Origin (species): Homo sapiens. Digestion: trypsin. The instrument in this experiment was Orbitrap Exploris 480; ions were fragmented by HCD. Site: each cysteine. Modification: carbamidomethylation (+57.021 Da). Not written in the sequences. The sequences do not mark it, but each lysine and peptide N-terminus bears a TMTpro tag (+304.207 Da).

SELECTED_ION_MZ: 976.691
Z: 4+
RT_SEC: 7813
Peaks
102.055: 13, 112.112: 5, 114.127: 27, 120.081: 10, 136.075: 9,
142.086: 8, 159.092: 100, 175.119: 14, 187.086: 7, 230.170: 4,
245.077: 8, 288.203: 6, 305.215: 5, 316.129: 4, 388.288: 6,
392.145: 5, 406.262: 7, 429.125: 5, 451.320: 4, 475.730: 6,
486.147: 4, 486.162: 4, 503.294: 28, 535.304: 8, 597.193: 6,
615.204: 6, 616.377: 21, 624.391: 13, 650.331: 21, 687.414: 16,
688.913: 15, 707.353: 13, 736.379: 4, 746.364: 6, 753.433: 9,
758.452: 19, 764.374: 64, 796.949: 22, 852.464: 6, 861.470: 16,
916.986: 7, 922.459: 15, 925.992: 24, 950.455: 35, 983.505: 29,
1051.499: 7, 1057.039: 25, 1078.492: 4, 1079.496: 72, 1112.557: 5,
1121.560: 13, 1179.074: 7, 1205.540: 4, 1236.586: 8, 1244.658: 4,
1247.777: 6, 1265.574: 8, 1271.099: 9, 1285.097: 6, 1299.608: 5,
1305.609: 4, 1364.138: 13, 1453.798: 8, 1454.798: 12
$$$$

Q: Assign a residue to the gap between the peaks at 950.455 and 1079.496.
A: Gap 129.041: glutamate (E), residue mass 129.043.

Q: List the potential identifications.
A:
- TEDGGWEWS[Phospho]DDEFDEESEEGKAAISQLR [0.99]

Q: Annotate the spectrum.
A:
mz,ion
102.055,immonium E
120.081,immonium F
159.092,immonium W
175.119,y1
245.077,int(ED)
288.203,y2
305.215,whole tag
316.129,int(WE)
392.145,int(DEF)
406.262,b1
503.294,y4
535.304,b2
616.377,y5
624.391,y9(2+)
650.331,b3
687.414,y6
688.913,y10(2+)
707.353,b4
736.379,a5
746.364,b5-H2O
753.433,y11(2+)
758.452,y7
764.374,b5
796.949,y12(2+)
852.464,y13-H2O(2+)
861.470,y13(2+)
916.986,y14-H2O(2+)
922.459,a6
925.992,y14(2+)
950.455,b6
983.505,y15(2+)
1051.499,a7
1057.039,y16(2+)
1079.496,b7
1112.557,y17-H2O(2+)
1121.560,y17(2+)
1179.074,y18(2+)
1236.586,y19(2+)
1247.777,y9
1265.574,b8
1271.099,y20-H3PO4(2+)
1364.138,y21-H3PO4(2+)